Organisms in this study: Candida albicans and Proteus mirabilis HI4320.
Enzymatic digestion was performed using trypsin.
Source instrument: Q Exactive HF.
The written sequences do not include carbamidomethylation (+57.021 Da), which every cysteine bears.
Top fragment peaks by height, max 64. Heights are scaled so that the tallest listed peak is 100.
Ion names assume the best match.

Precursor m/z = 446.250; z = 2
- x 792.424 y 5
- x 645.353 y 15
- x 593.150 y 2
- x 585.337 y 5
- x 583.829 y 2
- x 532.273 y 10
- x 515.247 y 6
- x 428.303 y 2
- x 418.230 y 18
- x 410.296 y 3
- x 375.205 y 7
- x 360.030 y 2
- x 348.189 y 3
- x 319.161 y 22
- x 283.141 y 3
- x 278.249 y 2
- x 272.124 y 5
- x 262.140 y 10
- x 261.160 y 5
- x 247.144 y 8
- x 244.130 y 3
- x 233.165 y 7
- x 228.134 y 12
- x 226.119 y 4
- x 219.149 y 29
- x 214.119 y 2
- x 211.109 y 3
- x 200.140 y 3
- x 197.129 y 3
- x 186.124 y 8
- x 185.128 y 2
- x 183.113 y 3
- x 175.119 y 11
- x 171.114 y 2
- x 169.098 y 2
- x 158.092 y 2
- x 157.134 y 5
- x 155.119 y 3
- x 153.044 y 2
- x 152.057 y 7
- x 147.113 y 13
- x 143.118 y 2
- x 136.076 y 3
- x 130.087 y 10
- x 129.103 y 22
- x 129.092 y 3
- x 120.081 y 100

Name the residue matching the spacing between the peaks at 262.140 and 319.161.
Gap 57.021: glycine (G), residue mass 57.021.

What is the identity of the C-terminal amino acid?
K, that is, lysine.

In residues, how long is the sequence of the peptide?
Residue count: 8.

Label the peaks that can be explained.
y1 147.113, y2 262.140, y3 319.161, y4 418.230, y5 532.273, y6 645.353, y7 792.424, b2 247.144, y1-H2O 129.103, y1-NH3 130.087, y2-H2O 244.130, y5-NH3 515.247, a2 219.149, int. NV-CO 186.124, int. LN-CO 200.140, int. NV 214.119, int. LN 228.134, int. FL-CO 233.165, int. FL 261.160, int. VGD 272.124, int. FLN 375.205, immonium F 120.081

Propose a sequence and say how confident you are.
VFLNVGDK
Certainty: 0.99

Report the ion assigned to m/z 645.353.
Ion: y6. m/z: 645.353. Corresponds to the last 6 residues (LNVGDK), charge 1+.

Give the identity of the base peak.
m/z 120.081 is due to immonium F, that is, the immonium ion of phenylalanine.

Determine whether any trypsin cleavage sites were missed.
Zero missed sites.